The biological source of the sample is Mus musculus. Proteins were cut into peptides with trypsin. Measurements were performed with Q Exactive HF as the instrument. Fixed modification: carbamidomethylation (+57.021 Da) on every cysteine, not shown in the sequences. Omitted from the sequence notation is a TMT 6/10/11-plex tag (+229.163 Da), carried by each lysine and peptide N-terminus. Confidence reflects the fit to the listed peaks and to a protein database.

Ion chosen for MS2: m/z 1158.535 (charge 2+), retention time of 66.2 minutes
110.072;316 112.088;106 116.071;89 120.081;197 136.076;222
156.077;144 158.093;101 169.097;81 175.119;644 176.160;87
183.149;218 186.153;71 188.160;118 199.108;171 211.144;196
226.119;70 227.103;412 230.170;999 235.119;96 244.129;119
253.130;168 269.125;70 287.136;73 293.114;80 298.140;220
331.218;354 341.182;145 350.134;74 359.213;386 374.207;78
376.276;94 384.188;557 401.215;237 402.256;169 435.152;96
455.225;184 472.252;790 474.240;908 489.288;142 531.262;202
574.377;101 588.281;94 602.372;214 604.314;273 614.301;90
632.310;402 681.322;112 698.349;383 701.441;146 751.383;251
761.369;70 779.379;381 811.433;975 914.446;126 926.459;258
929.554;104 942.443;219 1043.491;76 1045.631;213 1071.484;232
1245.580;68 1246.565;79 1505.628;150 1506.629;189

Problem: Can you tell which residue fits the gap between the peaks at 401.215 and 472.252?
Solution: The interval measures 71.037 and matches alanine (A), residue mass 71.037.

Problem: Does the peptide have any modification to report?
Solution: No, none to report.

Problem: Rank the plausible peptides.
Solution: EDGTFYEFGDDIPEAPER
Est. probability: 99%

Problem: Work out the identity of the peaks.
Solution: 175.12 = y1, 401.22 = y3, 472.25 = y4, 698.35 = y6, 811.43 = y7, 926.46 = y8, 1245.58 = y11, 359.21 = b1, 474.24 = b2, 531.26 = b3, 632.31 = b4, 779.38 = b5, 942.44 = b6, 1071.48 = b7, 1505.63 = b11, 158.09 = y1-NH3, 287.14 = y2-NH3, 384.19 = y3-NH3, 455.23 = y4-NH3, 681.32 = y6-NH3, 614.30 = b4-H2O, 761.37 = b5-H2O, 331.22 = a1, 604.31 = a4, 751.38 = a5, 914.45 = a6, 1043.49 = a7, 169.10 = int AP, 183.15 = int IP-CO, 199.11 = int PE-CO, 211.14 = int IP, 227.10 = int PE, 293.11 = int YE, 298.14 = int PEA, 435.15 = int FGDD, 112.09 = immonium R-NH3, 120.08 = immonium F, 136.08 = immonium Y, 230.17 = cleaved tag, 1506.63 = b11 isotope

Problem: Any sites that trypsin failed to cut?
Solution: No.